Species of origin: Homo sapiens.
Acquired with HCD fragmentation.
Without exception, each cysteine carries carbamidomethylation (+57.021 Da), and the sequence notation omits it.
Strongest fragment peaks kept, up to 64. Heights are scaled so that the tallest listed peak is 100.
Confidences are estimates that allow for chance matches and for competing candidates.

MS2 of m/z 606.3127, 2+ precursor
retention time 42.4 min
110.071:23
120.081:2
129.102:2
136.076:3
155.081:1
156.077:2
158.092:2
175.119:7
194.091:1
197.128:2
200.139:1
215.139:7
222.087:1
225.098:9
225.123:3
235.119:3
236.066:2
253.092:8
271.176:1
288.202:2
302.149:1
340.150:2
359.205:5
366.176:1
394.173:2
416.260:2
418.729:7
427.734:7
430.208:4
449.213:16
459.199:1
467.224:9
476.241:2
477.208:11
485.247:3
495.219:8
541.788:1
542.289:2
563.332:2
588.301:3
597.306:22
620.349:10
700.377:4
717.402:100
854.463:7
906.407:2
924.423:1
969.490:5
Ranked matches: {"ELDHPGFQIR": 0.99}
Mods: none
Chemical formula: C54H82N16O16
Monoisotopic mass: 1210.6095 Da
Bonds covered: 9 of 9
Source protein: CCR4-NOT transcription complex subunit 1 (CNOT1, A5YKK6)
Residues: 360-369
Species: Homo sapiens
Neutral mass: 1210.611 Da
Peak assignments: 110.071 (imm(H)), 120.081 (imm(F)), 155.081 (int PG), 158.092 (y1-NH3), 175.119 (y1), 215.139 (a2), 225.098 (int DH-CO), 225.123 (b2-H2O), 235.119 (int HP), 253.092 (int DH), 271.176 (y2-NH3), 288.202 (y2), 302.149 (int PGF), 340.150 (b3-H2O), 359.205 (y6(2+)), 366.176 (int LDH), 416.260 (y3), 427.734 (y7(2+)), 430.208 (int PGFQ), 467.224 (a4), 476.241 (y8-H2O(2+)), 477.208 (b4-H2O), 485.247 (y8(2+)), 495.219 (b4), 541.788 (y9(2+)), 563.332 (y4), 597.306 (parent-H2O(2+)), 620.349 (y5), 700.377 (y6-NH3), 717.402 (y6), 854.463 (y7), 906.407 (b8-H2O), 924.423 (b8), 969.490 (y8)